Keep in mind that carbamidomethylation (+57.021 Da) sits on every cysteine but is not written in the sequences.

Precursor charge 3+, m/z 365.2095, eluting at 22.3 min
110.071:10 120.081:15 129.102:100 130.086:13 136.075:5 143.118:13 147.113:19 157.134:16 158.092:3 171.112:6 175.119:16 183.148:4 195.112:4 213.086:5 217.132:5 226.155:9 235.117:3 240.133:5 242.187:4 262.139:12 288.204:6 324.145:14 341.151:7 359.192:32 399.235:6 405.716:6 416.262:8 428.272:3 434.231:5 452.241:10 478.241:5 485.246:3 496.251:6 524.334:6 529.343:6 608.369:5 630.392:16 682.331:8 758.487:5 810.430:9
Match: VALKWHPDK
Estimated confidence: 0.99
Alternative assignments: none
Modifications: none; Formula: C52H80N14O12; Calculated monoisotopic mass: 1092.6080 Da; Intensity explained: 58%; Bonds covered: 7 of 8; Residues whose order the peaks leave open: V1-A2
Fragment matches: [(129.102, "y1-18"), (359.192, "y3"), (147.113, "y1"), (130.086, "y1-17"), (143.118, "a2"), (262.139, "y2"), (110.071, "imm. H"), (452.241, "internal KWH"), (810.430, "y6"), (682.331, "y5"), (405.716, "y6(2+)"), (171.112, "b2"), (496.251, "y4"), (478.241, "y4-18")]

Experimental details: Sample details: run type: standard. Fragmentation type: HCD. These are synthetic peptides, not a digest.